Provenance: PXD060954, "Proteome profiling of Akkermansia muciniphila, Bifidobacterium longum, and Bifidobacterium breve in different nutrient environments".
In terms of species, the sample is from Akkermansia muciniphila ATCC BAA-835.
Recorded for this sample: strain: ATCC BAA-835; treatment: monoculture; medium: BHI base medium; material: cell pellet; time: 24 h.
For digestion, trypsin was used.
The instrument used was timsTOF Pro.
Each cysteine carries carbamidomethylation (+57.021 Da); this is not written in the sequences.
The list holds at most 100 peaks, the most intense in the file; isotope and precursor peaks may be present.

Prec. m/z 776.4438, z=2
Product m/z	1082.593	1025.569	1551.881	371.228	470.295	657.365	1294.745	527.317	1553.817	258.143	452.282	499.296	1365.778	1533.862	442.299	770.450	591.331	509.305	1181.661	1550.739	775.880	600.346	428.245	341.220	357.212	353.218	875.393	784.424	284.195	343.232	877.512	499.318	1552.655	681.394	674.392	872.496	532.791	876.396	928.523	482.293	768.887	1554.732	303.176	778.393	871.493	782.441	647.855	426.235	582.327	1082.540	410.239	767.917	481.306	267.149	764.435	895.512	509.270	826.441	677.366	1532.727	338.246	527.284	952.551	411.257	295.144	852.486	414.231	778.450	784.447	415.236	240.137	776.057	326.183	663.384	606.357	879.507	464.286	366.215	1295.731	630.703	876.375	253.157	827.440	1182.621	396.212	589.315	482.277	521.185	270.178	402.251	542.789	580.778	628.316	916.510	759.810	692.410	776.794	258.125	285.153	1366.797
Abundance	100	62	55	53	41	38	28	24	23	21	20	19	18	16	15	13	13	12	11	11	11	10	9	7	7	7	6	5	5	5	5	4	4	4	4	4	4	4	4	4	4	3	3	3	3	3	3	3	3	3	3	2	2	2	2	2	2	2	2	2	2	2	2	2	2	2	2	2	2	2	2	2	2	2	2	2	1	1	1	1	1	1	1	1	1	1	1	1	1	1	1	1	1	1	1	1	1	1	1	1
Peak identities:
y3 +GAR 303.176
y4 +V 402.251
y5 +P 499.296
y6 +T 600.346
y7 +G 657.365
y8 +I 770.450
y9 +T 871.493
y10 +G 928.523
y11 +P 1025.569
y12 +G 1082.593
y13 +V 1181.661
y13^2+ 591.331
y14 +L 1294.745
y15 +A 1365.778
b3 +SVA 258.143
b4 +L 371.228
b5 +V 470.295
b6 +G 527.317
b8 +PG 681.394
b9 +T 782.441
b10 +I 895.512
b11 +G 952.551
y5-17 482.277
y6-18 582.327
y12-18^2+ 532.791
y15-18^2+ 674.392
b3-18 240.137
b4-18 353.218
b5-18 452.282
b6-18 509.305
b7-18 606.357
b8-18 663.384
b9-18 764.435
b10-18 877.512
a4 343.232
a5 442.299
a6 499.318
prec 1551.881
int. LVG 270.178
int. VAL 284.195
int. ALVG 341.220
int. PGTIG 426.235
int. PGTIGT 527.284
Match: SVALVGPGTIGTPVGAR, 99%
Modifications: none | Chemical formula: C68H118N20O21 | Monoisotopic mass: 1550.8780 Da | Error: -3.2 ppm | Matched intensity: 78% | Protein: Verru_Chthon cassette protein A (Amuc_0172, B2ULX2) | Taxon: Akkermansia muciniphila | Order taken from the database: S1-V2, G15-R17